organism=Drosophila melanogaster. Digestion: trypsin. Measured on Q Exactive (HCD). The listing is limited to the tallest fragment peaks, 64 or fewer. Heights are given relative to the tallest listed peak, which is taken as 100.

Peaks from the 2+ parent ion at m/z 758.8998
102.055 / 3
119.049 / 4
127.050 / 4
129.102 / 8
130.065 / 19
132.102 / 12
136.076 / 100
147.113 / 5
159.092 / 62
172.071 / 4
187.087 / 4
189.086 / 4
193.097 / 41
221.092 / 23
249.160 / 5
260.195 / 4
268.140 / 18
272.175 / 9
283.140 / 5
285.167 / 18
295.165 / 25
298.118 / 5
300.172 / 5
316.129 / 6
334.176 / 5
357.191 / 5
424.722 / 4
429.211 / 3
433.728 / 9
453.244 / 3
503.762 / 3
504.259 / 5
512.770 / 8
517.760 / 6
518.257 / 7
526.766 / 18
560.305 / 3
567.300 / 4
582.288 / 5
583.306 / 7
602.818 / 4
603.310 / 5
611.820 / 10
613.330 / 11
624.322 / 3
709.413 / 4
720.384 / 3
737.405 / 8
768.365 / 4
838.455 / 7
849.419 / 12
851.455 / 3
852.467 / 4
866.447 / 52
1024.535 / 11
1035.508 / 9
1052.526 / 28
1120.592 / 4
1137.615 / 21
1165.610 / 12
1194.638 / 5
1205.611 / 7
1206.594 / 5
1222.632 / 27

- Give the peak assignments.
  - y1, 132.102
- y2, 295.165
- b2, 285.167
- b5, 567.300
- b6, 624.322
- b7, 737.405
- b8, 866.447
- b8++, 433.728
- b9, 1052.526
- b9++, 526.766
- b10, 1165.610
- b10++, 583.306
- b11, 1222.632
- b11++, 611.820
- y3-H2O, 334.176
- b2-NH3, 268.140
- b7-NH3, 720.384
- b8-NH3, 849.419
- b8-H2O++, 424.722
- b9-NH3, 1035.508
- b9-H2O++, 517.760
- b9-NH3++, 518.257
- b11-NH3, 1205.611
- b11-H2O++, 602.818
- b11-NH3++, 603.310
- a7, 709.413
- a8, 838.455
- a9, 1024.535
- a10, 1137.615
- a11, 1194.638
- internal-GY-CO, 193.097
- internal-GY, 221.092
- internal-WI-CO, 272.175
- internal-PGQ, 283.140
- internal-EW-H2O, 298.118
- internal-WI, 300.172
- internal-EW, 316.129
- internal-WIG, 357.191
- internal-LEW, 429.211
- internal-PGQGL, 453.244
- internal-PGQGLE, 582.288
- imm(E), 102.055
- imm(Y), 136.076
- imm(W), 159.092

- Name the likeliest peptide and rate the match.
  1) QRPGQGLEWIGYI (confidence 0.99)

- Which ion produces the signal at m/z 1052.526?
  Peak m/z 1052.526 -> b9: the first 9 residues (QRPGQGLEW), charge 1+.

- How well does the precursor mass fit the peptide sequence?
  The error is +1.1 ppm relative to the theoretical m/z of 758.8990.

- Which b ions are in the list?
  b2, b5, b6, b7, b8, b9, b10 and b11.